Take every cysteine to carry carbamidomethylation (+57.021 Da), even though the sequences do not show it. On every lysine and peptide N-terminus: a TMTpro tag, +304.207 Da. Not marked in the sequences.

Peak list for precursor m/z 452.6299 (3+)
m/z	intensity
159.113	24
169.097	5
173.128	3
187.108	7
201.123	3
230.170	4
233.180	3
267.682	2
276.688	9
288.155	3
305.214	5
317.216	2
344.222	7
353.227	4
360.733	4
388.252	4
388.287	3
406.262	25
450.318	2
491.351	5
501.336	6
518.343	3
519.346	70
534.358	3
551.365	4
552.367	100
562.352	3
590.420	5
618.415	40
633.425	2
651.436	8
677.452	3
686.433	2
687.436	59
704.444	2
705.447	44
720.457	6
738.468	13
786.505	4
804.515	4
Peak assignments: 159.11 [int VS-CO], 169.10 [int VS-H2O], 173.13 [int VT-CO], 187.11 [int VS], 201.12 [int VT], 267.68 [y2-H2O²⁺], 276.69 [y2²⁺], 288.16 [int SVT], 305.21 [cleaved tag], 317.22 [y3-H2O²⁺], 360.73 [y4-H2O²⁺], 406.26 [b1], 491.35 [a2], 501.34 [b2-H2O], 519.35 [b2], 534.36 [y2-H2O], 552.37 [y2], 590.42 [a3], 618.42 [b3], 633.43 [y3-H2O], 651.44 [y3], 677.45 [a4], 687.44 [b4-H2O], 705.45 [b4], 720.46 [y4-H2O], 738.47 [y4], 786.51 [b5-H2O], 804.52 [b5]
Sequences that fit: {"TLVSVTK": 0.95}
Chemical formula: C49[13C]14H112N10[15N]4O17 | Precursor error: -0.2 ppm | Share of listed intensity explained: 92% | Protein: Heat shock protein HSP 90-alpha (Hsp90aa1, P07901) | Order taken from the database: T6-K7

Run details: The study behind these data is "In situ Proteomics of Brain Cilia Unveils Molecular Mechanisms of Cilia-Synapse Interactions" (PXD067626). Organism(s): Mus musculus. Sample conditions: extract: streptavidin-enriched biotinylated proteins; fraction: fraction 9. Protein cleavage by trypsin. Spectra were acquired by HCD fragmentation.